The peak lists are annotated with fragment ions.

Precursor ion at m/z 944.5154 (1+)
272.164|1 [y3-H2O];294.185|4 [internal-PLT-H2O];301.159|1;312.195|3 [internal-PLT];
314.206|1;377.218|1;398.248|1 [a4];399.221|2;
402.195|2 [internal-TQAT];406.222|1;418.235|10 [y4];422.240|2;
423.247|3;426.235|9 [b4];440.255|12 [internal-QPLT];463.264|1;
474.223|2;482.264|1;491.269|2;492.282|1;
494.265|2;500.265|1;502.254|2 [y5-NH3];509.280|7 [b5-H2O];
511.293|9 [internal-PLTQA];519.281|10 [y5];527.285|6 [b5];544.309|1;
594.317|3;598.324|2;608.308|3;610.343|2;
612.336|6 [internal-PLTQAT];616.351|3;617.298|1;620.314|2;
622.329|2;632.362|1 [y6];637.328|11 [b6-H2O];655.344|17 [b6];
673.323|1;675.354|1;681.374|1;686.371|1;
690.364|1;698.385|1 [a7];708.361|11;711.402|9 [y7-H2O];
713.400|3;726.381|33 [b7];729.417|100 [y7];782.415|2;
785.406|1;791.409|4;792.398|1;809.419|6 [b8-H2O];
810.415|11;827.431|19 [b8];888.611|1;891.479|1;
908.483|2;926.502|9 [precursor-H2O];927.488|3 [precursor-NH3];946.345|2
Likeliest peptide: SQPLTQATV
Probability: 0.99
Modified residues: none; Theoretical neutral mass: 943.4975 Da; Precursor error: +11.3 ppm; Cleavages seen: 7 of 8; Protein: Dolichyl-diphosphooligosaccharide--protein glycosyltransferase subunit 2 (RPN2, P04844); Taxon: Homo sapiens; Order not fixed by the main ion series: S1-Q2

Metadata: The sample was obtained from Homo sapiens. Sample conditions: material: pancreatic islets; clinical group: non-diabetic donor; treatment: none (untreated); extract: HLA class I-bound peptides (W6/32 immunoprecipitation). The peptides were not produced by a protease digestion step. Data acquired on timsTOF SCP.